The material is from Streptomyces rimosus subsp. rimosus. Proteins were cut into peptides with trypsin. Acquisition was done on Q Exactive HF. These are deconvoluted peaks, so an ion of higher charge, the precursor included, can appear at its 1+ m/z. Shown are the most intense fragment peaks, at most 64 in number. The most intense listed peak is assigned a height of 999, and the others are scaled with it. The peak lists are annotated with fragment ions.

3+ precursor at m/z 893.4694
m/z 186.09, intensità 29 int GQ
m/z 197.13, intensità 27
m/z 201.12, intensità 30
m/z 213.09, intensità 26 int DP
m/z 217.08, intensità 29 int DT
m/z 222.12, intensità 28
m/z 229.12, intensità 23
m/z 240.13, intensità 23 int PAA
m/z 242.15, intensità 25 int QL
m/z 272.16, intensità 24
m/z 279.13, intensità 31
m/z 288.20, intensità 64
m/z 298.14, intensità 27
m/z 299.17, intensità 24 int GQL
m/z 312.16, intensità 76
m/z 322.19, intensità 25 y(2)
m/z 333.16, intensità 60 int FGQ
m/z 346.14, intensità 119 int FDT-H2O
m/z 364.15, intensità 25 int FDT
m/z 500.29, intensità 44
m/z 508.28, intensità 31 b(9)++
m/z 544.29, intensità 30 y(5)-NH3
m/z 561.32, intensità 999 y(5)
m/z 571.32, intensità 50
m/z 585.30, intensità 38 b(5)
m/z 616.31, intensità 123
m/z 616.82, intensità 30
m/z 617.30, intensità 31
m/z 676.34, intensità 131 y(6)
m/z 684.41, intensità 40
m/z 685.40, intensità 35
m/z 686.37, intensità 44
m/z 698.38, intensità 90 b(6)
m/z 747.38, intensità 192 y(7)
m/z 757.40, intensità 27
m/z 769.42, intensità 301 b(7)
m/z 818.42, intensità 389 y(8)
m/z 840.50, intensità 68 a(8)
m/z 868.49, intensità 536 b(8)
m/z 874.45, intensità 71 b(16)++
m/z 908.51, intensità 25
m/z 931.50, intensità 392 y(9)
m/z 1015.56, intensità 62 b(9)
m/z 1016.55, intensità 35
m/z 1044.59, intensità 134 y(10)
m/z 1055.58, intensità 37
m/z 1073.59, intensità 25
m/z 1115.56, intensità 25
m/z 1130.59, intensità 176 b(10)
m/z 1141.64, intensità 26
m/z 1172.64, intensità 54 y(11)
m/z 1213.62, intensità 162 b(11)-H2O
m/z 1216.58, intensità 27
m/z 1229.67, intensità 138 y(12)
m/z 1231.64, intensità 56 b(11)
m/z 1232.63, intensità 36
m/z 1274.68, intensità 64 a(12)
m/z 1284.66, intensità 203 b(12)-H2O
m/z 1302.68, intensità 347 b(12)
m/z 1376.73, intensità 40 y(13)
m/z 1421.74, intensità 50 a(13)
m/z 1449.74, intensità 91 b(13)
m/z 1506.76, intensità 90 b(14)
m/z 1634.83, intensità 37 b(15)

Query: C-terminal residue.
Arginine, R.

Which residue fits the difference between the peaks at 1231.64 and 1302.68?
gap=71.04; residue=alanine (A); residue mass=71.04

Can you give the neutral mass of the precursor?
2677.386 Da. Working: subtract the proton mass 1.00728 from the m/z, then multiply by 3.

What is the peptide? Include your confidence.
{"RGEEILAVFDTAFGQLLAADPAAFR": "high"}